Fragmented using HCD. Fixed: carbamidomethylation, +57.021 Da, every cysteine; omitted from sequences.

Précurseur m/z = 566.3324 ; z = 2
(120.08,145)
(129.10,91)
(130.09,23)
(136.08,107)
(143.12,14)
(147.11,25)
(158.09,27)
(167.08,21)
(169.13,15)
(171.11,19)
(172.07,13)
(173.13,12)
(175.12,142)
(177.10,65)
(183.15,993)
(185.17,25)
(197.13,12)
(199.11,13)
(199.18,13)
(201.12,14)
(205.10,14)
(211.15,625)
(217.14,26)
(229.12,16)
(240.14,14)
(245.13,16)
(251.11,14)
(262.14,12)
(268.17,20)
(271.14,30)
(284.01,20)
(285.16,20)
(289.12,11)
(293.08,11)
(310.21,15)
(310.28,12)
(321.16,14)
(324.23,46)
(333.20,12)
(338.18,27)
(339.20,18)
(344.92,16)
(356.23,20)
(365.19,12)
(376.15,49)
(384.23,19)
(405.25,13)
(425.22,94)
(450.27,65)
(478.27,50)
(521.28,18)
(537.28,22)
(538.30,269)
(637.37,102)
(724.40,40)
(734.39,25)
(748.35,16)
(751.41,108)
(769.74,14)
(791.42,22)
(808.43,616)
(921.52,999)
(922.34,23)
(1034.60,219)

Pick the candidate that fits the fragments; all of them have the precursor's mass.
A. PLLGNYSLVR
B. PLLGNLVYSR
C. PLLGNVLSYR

C = PLLGNVLSYR.

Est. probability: 99%
Fragment ions:
* 136.08 = immonium Y
* 143.12 = LG-CO internal
* 158.09 = y1-NH3+
* 171.11 = LG internal
* 172.07 = GN internal
* 173.13 = LS-CO internal
* 175.12 = y1+
* 183.15 = a2+
* 201.12 = LS internal
* 211.15 = b2+
* 251.11 = SY internal
* 271.14 = GNV internal
* 285.16 = LGN internal
* 321.16 = y2-NH3+
* 324.23 = b3+
* 338.18 = y2+
* 384.23 = LGNV internal
* 425.22 = y3+
* 478.27 = b5-NH3+
* 521.28 = y4-NH3+
* 538.30 = y4+
* 637.37 = y5+
* 734.39 = y6-NH3+
* 751.41 = y6+
* 808.43 = y7+
* 921.52 = y8+
* 1034.60 = y9+